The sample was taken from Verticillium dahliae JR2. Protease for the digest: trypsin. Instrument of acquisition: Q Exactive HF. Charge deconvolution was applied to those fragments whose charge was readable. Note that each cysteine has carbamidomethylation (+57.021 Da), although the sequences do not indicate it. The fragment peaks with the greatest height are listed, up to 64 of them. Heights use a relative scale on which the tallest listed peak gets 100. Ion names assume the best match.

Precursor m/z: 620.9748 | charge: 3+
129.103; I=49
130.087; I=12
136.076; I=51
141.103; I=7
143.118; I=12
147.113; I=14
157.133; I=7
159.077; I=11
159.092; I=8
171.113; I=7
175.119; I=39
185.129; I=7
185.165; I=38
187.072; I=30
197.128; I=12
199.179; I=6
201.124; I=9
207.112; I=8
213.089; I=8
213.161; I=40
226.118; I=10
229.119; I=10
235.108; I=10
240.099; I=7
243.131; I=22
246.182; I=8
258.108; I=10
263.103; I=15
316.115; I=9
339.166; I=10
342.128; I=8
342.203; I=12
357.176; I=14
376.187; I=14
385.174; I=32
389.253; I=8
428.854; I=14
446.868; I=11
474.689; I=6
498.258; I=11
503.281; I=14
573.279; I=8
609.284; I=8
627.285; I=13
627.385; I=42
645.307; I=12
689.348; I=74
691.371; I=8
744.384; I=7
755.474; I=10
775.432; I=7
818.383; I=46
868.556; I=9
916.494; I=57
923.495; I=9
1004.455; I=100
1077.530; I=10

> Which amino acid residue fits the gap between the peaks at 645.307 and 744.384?
The observed gap, 99.077, agrees with the residue mass of valine (V), 99.068.

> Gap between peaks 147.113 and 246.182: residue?
The gap amounts to 99.069; the matching residue is valine (V) at residue mass 99.068.

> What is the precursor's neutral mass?
1859.903 Da, i.e. (m/z − 1.00728) × 3.

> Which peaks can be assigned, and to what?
[(147.113, "y1"), (246.182, "y2"), (503.281, "y4"), (689.348, "y6"), (818.383, "y7"), (1004.455, "y9"), (645.307, "b6"), (744.384, "b7"), (129.103, "y1-H2O"), (130.087, "y1-NH3"), (385.174, "b4-H2O"), (498.258, "b5-H2O"), (316.115, "internal GEE"), (339.166, "internal EQV-H2O"), (342.203, "internal VLE"), (357.176, "internal EQV")]

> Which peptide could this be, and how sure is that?
ESSVLEVIGEEGEEQVK
Match probability: 99%

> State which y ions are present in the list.
y1, y2, y4, y6, y7 and y9.